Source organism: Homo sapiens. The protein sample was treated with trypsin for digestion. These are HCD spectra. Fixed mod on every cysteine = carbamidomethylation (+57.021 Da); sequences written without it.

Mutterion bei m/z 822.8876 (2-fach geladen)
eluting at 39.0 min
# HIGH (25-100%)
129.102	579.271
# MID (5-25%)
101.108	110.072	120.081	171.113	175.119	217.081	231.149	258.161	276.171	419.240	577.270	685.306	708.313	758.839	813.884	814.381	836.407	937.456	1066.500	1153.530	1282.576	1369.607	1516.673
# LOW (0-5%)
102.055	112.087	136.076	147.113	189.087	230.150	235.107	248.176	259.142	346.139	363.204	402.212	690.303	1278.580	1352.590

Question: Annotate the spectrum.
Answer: b5 579.271; b8 937.456; y11 1369.607; y9 1153.530; y1 175.119; b6 708.313; y6 836.407; y11++ 685.306; y3 419.240; imm(F) 120.081; a1 101.108; b9 1066.500; b2 276.171; y12++ 758.839; y12 1516.673; y10 1282.576; b2-H2O 258.161; int. SE 217.081; p-NH3++ 814.381; y9++ 577.270; p-H2O++ 813.884; int. SE-CO 189.087; b2-NH3 259.142; y3-NH3 402.212; imm(E) 102.055; b3 363.204; imm(R-NH3) 112.087; b6-H2O 690.303; a2 248.176; int. TK 230.150; y11-NH3 1352.590; int. FS 235.107

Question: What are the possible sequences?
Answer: {"KFSESETKECPFR": "99%"}

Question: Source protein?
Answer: Serpin B5 (SERPINB5, P36952), residues 174 to 186.

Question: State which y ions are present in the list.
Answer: y1, y3, y6, y9, y10, y11 and y12.

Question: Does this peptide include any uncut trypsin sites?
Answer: The peptide has 2, after K1 and K8.